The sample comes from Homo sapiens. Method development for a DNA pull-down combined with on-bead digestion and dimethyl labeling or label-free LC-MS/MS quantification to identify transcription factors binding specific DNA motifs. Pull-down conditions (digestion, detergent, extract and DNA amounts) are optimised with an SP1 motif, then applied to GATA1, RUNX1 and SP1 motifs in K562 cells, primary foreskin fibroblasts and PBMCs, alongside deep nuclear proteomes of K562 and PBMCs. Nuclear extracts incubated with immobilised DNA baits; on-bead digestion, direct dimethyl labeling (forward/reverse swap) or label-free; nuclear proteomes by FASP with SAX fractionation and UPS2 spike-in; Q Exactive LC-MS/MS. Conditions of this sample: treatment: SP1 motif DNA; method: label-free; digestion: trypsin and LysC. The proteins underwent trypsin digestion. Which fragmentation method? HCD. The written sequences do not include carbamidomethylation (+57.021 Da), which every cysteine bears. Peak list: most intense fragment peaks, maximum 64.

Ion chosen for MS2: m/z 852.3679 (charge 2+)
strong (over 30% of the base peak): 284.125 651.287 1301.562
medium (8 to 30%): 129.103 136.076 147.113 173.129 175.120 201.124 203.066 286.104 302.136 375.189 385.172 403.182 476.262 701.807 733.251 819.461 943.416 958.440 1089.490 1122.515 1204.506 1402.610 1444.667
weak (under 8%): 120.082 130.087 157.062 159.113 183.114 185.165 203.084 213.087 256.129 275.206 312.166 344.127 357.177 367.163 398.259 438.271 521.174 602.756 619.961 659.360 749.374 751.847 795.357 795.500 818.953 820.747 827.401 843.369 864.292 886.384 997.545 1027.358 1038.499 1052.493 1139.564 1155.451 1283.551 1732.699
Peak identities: 147.113 = y1 | 275.206 = y2 | 438.271 = y3 | 827.401 = y6 | 958.440 = y7 | 1089.490 = y8 | 1204.506 = y9 | 602.756 = y9++ | 1301.562 = y10 | 651.287 = y10++ | 1402.610 = y11 | 701.807 = y11++ | 203.066 = b2 | 302.136 = b3 | 403.182 = b4 | 129.103 = y1-H2O | 130.087 = y1-NH3 | 1283.551 = y10-H2O | 284.125 = b3-H2O | 385.172 = b4-H2O | 375.189 = a4 | 843.369 = parent-H2O++ | 173.129 = int. VT-CO | 183.114 = int. VT-H2O | 201.124 = int. VT | 213.087 = int. PD | 344.127 = int. PDM | 521.174 = int. MMEE | 733.251 = int. PDMMEE | 136.076 = Y immonium
Best hit: N[+0.9840]SVTPDMMEEMYKK (0.99)
Molecular formula: C71H114N16O26S3
Error: -2.3 ppm
Cleavages seen: 10 of 13
Source protein: Large ribosomal subunit protein uL18 (RPL5, P46777)
Position in protein: 229-242
Species: Homo sapiens
Neutral mass: 1702.721 Da